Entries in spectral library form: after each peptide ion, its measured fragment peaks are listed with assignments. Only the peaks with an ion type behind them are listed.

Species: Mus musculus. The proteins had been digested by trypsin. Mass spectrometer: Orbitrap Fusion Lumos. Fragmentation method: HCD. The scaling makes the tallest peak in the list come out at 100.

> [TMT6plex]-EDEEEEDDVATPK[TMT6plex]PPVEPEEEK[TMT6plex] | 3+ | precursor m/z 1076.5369
m/z = 230.170, relInt = 57.1, annotation = tag ion
m/z = 359.213, relInt = 7.5, annotation = b1
m/z = 376.276, relInt = 22.8, annotation = y1
m/z = 423.224, relInt = 7.9, annotation = int. PPVE
m/z = 427.323, relInt = 4.7, annotation = int. PK[TMT6plex]-CO
m/z = 455.318, relInt = 9.9, annotation = int. PK[TMT6plex]
m/z = 474.240, relInt = 19.2, annotation = b2
m/z = 505.318, relInt = 9.1, annotation = y2
m/z = 603.282, relInt = 9.1, annotation = b3
m/z = 616.351, relInt = 4.8, annotation = y3-H2O
m/z = 634.361, relInt = 7.7, annotation = y3
m/z = 641.840, relInt = 21.9, annotation = y9²⁺
m/z = 732.325, relInt = 18.2, annotation = b4
m/z = 860.456, relInt = 55.4, annotation = y5
m/z = 861.367, relInt = 18.5, annotation = b5
m/z = 868.995, relInt = 21.0, annotation = y11²⁺
m/z = 877.534, relInt = 4.2, annotation = int. PK[TMT6plex]PPVE
m/z = 919.518, relInt = 8.7, annotation = y12²⁺
m/z = 964.462, relInt = 4.4, annotation = b13-H2O²⁺
m/z = 971.485, relInt = 8.6, annotation = y6-H2O
m/z = 973.466, relInt = 40.6, annotation = b13²⁺
m/z = 989.498, relInt = 14.2, annotation = y6
m/z = 990.410, relInt = 12.0, annotation = b6
m/z = 1004.572, relInt = 5.6, annotation = y14²⁺
m/z = 1088.566, relInt = 6.3, annotation = y7
m/z = 1105.435, relInt = 26.7, annotation = b7
m/z = 1184.574, relInt = 6.6, annotation = b17²⁺
m/z = 1185.619, relInt = 22.8, annotation = y8
m/z = 1202.453, relInt = 4.3, annotation = b8-H2O
m/z = 1220.463, relInt = 71.0, annotation = b8
m/z = 1264.660, relInt = 9.3, annotation = y9-H2O
m/z = 1282.672, relInt = 100.0, annotation = y9
m/z = 1319.531, relInt = 21.3, annotation = b9
m/z = 1390.569, relInt = 28.6, annotation = b10
m/z = 1473.604, relInt = 12.8, annotation = b11-H2O
m/z = 1491.616, relInt = 16.6, annotation = b11
m/z = 1736.983, relInt = 5.6, annotation = y11
Chance of being right: 99%